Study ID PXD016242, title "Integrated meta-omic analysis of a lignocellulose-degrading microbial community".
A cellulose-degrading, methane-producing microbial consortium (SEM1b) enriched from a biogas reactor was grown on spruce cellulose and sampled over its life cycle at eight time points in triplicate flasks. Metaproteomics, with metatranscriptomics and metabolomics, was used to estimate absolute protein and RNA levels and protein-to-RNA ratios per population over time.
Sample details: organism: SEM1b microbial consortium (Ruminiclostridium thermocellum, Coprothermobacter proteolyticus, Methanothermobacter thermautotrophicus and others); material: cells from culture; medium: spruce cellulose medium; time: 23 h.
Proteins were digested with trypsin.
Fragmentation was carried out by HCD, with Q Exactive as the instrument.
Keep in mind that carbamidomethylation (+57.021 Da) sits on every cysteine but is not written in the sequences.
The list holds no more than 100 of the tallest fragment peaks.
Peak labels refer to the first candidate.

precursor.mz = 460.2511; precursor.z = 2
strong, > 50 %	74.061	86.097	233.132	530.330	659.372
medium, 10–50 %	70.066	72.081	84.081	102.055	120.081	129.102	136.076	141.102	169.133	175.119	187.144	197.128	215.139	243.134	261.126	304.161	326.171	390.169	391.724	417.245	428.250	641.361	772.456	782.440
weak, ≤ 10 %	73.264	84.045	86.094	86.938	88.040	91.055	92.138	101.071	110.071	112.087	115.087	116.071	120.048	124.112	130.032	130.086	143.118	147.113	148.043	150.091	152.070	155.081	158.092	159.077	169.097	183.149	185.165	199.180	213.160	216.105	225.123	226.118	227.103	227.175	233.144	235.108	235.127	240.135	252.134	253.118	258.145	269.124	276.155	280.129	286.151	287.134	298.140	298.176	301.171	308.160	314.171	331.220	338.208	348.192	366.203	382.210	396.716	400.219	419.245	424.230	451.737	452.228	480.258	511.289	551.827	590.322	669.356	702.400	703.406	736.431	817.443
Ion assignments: 175.119 [y1], 304.161 [y2], 417.245 [y3], 530.330 [y4], 659.372 [y5], 772.456 [y6], 261.126 [b2], 390.169 [b3], 158.092 [y1-NH3], 286.151 [y2-H2O], 287.134 [y2-NH3], 400.219 [y3-NH3], 641.361 [y5-H2O], 197.128 [b2-CH4SO], 326.171 [b3-CH4SO], 120.048 [a1], 233.132 [a2], 428.250 [precursor-CH4SO(2+)], 451.737 [precursor-NH3(2+)], 199.180 [internal-IL-CO], 215.139 [internal-LE-CO], 225.123 [internal-LE-H2O], 227.175 [internal-IL], 243.134 [internal-LE], 84.045 [imm. E-H2O], 86.097 [imm. L/I], 102.055 [imm. E], 112.087 [imm. R-NH3]
Call: M[Oxidation]LEILER [almost certain]
Mods: oxidation on M1 | Elemental formula: C39H70N10O13S | Calculated monoisotopic mass: 918.4845 Da | Precursor mass error: +3.5 ppm | Explained intensity: 52% | Bonds covered: 6 of 6 | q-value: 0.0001 | Neutral mass: 918.488 Da | Residues the ladder does not order: none